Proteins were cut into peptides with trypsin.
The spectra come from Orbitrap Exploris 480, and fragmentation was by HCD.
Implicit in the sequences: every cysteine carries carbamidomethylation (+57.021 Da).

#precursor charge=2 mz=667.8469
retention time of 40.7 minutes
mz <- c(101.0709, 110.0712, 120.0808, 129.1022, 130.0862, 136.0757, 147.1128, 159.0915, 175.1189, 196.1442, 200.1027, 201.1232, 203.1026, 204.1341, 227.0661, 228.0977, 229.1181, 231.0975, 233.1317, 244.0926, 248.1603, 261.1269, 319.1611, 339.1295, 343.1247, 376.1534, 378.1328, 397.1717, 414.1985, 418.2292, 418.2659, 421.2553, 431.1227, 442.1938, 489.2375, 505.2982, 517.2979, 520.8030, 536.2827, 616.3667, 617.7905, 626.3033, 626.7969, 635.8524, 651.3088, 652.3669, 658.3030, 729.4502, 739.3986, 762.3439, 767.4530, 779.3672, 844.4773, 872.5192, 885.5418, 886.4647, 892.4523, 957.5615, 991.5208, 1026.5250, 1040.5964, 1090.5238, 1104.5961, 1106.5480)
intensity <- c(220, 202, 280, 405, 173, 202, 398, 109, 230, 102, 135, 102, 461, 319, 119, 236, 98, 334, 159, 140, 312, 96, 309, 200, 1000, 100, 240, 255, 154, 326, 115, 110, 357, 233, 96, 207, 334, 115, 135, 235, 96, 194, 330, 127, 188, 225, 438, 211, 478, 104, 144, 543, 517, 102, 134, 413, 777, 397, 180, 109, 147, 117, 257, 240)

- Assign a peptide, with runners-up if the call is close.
  TEM(ox)LDLVVVDGK (prob. 99%)

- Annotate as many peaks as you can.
  844.48 [y8], 203.10 [a2], 129.10 [y1-H2O], 147.11 [y1], 957.56 [y9], 517.30 [y5], 231.10 [b2], 418.23 [y4], 204.13 [y2], 319.16 [y3], 1104.60 [y10], 378.13 [b3], 616.37 [y6], 729.45 [y7], 130.09 [y1-NH3], 1040.60 [y10-CH4SO], 635.85 [parent-CH4SO 2+], 376.15 [int(M(ox)LD)], 489.24 [int(M(ox)LDL)]

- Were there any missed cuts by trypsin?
  No, none.

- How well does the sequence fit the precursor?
  The expected m/z is 667.8472, making the error -0.5 ppm.